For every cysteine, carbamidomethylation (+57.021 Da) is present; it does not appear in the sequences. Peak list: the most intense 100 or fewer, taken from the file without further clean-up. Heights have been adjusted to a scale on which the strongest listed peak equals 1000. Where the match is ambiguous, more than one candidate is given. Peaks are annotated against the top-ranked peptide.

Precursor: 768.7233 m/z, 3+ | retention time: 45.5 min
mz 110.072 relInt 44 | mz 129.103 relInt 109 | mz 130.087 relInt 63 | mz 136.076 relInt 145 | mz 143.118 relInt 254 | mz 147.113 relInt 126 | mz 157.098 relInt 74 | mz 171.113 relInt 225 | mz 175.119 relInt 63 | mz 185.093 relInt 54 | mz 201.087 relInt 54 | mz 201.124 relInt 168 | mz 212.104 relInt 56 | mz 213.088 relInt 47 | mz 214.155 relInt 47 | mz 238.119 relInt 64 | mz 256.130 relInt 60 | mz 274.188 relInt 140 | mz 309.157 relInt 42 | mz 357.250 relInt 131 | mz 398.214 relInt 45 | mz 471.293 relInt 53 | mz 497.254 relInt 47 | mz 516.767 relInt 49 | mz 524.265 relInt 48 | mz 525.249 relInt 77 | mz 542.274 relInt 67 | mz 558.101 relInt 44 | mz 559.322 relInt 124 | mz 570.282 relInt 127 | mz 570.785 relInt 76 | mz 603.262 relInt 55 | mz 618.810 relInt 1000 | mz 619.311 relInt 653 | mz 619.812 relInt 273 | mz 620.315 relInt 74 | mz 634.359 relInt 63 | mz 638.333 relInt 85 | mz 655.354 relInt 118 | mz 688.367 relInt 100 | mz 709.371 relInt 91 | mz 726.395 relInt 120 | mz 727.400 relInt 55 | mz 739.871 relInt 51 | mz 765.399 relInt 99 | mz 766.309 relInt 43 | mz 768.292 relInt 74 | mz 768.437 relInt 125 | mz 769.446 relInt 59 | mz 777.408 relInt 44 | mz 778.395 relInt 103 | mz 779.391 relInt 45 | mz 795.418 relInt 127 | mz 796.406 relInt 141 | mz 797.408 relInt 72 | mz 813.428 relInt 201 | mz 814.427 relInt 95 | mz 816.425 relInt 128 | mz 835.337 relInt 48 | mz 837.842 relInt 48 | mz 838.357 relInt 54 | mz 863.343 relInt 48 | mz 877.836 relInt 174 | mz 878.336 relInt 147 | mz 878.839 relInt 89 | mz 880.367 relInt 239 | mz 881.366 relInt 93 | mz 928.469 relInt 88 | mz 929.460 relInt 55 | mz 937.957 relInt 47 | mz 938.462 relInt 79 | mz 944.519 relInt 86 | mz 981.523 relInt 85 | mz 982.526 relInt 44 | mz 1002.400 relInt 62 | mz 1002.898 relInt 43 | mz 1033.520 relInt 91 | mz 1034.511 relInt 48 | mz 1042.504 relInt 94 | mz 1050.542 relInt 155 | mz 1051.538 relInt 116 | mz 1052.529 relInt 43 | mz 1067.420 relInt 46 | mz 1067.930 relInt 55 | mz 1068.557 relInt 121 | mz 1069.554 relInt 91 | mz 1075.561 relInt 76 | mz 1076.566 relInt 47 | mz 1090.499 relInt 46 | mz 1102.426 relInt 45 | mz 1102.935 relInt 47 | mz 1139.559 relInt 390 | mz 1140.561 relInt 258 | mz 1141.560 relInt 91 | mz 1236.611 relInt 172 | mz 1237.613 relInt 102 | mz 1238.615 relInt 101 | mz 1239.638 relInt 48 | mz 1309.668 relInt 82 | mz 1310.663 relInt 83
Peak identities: 110.07 Imm-H; 129.10 y1-H2O; 130.09 y1-NH3; 136.08 Imm-Y; 147.11 y1; 157.10 int(SP-CO); 185.09 int(SP); 212.10 int(PN); 214.16 a2; 238.12 int(ASP-H2O); 256.13 int(ASP); 309.16 int(PPN); 357.25 y3; 398.21 b7-H2O 2+; 471.29 y4; 524.27 b4-H2O; 525.25 b4-NH3; 542.27 b4; 570.28 y9 2+; 570.79 y9 2+ M+1; 603.26 int(PPNYM); 618.81 y10 2+; 619.31 y10 2+ M+1; 619.81 y10 2+ M+2; 620.32 y10 2+ M+3; 634.36 y5; 638.33 b5-NH3; 655.35 b5; 709.37 b6-NH3; 726.40 b6; 727.40 b6 M+1; 765.40 y6; 795.42 b7-H2O; 796.41 b7-NH3; 797.41 b7-NH3 M+1; 813.43 b7; 814.43 b7 M+1; 928.47 y7; 981.52 b9; 982.53 b9 M+1; 1042.50 y8; 1050.54 b10-H2O; 1051.54 b10-H2O M+1; 1068.56 b10; 1069.55 b10 M+1; 1139.56 y9; 1140.56 y9 M+1; 1141.56 y9 M+2; 1236.61 y10; 1237.61 y10 M+1; 1238.62 y10 M+2
Putative peptide: QIYHLASPASPPNYMYNPIK
Est. probability: 0.99
Molecular formula: C107H158N26O29S
Explained intensity: 62%
Bonds covered: 14 of 19
Measured neutral mass: 2303.148 Da

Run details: This sample is of Homo sapiens origin. Fragmentation was carried out by HCD.